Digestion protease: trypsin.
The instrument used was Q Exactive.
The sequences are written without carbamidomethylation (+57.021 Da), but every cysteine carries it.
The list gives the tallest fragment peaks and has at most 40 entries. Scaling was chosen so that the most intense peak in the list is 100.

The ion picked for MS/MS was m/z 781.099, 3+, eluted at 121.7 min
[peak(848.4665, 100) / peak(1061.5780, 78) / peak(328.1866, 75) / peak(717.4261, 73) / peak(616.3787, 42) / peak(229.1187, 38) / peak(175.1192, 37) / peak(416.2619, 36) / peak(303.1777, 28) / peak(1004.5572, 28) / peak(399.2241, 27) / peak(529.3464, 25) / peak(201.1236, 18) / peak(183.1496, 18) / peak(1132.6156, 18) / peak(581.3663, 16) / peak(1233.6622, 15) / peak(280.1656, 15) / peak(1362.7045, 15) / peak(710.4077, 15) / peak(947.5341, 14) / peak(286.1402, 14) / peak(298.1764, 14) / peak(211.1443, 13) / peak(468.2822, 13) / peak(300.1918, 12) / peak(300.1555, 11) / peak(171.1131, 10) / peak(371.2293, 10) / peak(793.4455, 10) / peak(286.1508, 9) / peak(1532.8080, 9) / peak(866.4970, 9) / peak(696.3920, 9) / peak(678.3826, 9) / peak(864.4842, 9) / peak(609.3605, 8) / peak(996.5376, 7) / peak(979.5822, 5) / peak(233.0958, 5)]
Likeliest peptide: LDVAPLSLGIETAGGVMTSLIQR
Match confidence: very strong
Mods: none
Elemental formula: C102H177N27O33S
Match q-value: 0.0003
Precursor neutral mass: 2340.275 Da
Cleavage: one end was not made by the enzyme
Residues whose order the peaks leave open: L1-D2, P5-L6
Annotated peaks:
[peak(848.4665, 100) y7 / peak(1061.5780, 78) y10 / peak(328.1866, 75) b3 / peak(717.4261, 73) y6 / peak(616.3787, 42) y5 / peak(229.1187, 38) b2 / peak(175.1192, 37) y1 / peak(416.2619, 36) y3 / peak(303.1777, 28) y2 / peak(1004.5572, 28) y9 / peak(399.2241, 27) b4 / peak(529.3464, 25) y4 / peak(201.1236, 18) a2 / peak(183.1496, 18) int PL-CO / peak(1132.6156, 18) y11 / peak(581.3663, 16) a6 / peak(1233.6622, 15) y12 / peak(280.1656, 15) int PLS-H2O / peak(1362.7045, 15) y13 / peak(710.4077, 15) unassigned / peak(947.5341, 14) y8 / peak(286.1402, 14) int DVA / peak(298.1764, 14) int PLS / peak(211.1443, 13) int PL / peak(468.2822, 13) int PLSLG / peak(300.1918, 12) a3 / peak(300.1555, 11) int GIE / peak(171.1131, 10) int VA / peak(371.2293, 10) a4 / peak(793.4455, 10) unassigned / peak(286.1508, 9) y2-NH3 / peak(1532.8080, 9) y15 / peak(866.4970, 9) b9 / peak(696.3920, 9) b7 / peak(678.3826, 9) b7-H2O / peak(864.4842, 9) unassigned / peak(609.3605, 8) b6 / peak(996.5376, 7) unassigned / peak(979.5822, 5) b10 / peak(233.0958, 5) int MT]